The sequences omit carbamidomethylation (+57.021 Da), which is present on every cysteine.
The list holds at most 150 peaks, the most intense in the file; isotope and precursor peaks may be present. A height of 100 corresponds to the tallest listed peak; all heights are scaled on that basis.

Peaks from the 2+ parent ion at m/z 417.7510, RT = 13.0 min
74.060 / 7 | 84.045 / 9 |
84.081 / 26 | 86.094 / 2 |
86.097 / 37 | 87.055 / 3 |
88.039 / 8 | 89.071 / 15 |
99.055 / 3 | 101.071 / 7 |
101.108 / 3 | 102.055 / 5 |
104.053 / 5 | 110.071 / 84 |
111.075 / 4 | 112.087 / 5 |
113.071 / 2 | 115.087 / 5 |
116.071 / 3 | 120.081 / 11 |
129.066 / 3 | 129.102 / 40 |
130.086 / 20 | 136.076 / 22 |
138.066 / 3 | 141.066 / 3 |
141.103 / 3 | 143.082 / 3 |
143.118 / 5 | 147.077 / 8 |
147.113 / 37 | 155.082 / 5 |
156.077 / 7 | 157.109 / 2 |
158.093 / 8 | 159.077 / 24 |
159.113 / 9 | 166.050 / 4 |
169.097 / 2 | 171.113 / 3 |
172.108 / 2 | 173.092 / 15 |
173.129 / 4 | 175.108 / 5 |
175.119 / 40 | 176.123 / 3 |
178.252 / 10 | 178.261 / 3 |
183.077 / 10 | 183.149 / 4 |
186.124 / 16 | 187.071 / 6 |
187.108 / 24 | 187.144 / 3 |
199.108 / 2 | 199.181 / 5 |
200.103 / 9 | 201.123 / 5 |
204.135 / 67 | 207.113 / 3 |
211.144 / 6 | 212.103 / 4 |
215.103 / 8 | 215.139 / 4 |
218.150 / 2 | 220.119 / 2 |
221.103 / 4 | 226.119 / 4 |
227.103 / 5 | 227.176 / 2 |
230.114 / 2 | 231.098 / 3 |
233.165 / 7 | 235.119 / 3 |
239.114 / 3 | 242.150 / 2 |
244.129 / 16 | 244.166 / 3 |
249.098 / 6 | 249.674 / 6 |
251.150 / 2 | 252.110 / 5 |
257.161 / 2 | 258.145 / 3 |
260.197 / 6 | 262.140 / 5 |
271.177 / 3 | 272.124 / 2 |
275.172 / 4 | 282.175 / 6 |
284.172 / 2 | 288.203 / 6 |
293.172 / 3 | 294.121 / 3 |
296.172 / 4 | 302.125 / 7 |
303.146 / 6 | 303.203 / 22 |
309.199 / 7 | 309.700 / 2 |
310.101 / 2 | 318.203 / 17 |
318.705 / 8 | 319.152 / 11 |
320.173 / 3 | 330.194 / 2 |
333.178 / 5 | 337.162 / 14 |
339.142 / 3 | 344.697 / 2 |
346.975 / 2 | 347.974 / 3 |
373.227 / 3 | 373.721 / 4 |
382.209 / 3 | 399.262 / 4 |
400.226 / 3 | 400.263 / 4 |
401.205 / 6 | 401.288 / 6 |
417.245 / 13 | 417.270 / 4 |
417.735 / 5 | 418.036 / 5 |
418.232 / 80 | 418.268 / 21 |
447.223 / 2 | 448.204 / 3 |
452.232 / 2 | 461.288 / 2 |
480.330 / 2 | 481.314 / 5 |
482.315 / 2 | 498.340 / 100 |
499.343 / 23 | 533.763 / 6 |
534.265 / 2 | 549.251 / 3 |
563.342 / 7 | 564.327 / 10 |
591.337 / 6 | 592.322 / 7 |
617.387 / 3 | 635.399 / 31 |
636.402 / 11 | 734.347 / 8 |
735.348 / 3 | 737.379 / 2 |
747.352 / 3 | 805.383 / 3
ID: AQHPLLR [95%]
Mods: none
Bond coverage: 5 of 6
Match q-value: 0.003
Stretches of unproven order: A1-Q2
Peak labels: 84.045 [immonium Q-NH3], 86.097 [immonium L/I], 101.071 [immonium Q], 110.071 [immonium H], 111.075 [immonium H iso1], 112.087 [immonium R-NH3], 157.109 [y1-H2O], 158.093 [y1-NH3], 172.108 [a2], 175.119 [y1], 176.123 [y1 iso1], 183.077 [b2-NH3], 200.103 [b2], 249.674 [y4²⁺], 271.177 [y2-NH3], 288.203 [y2], 318.203 [y5²⁺], 318.705 [y5²⁺ iso1], 319.152 [b3-H2O], 337.162 [b3], 373.721 [y6-NH3²⁺], 401.288 [y3], 461.288 [int. HPLL], 480.330 [y4-H2O], 481.314 [y4-NH3], 482.315 [y4-NH3 iso1], 498.340 [y4], 499.343 [y4 iso1], 635.399 [y5], 636.402 [y5 iso1]

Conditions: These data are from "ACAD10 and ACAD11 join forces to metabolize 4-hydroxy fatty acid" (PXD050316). Organism of origin: Homo sapiens. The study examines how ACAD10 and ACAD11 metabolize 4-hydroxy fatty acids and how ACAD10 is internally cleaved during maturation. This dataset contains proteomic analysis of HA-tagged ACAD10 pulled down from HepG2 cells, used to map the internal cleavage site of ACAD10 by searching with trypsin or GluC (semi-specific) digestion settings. Experimental condition: material: cell lysate affinity pull-down; extract: anti-HA pull-down. Protease used: trypsin. The mass spectrometer used was Orbitrap Fusion Lumos, with HCD as the fragmentation method.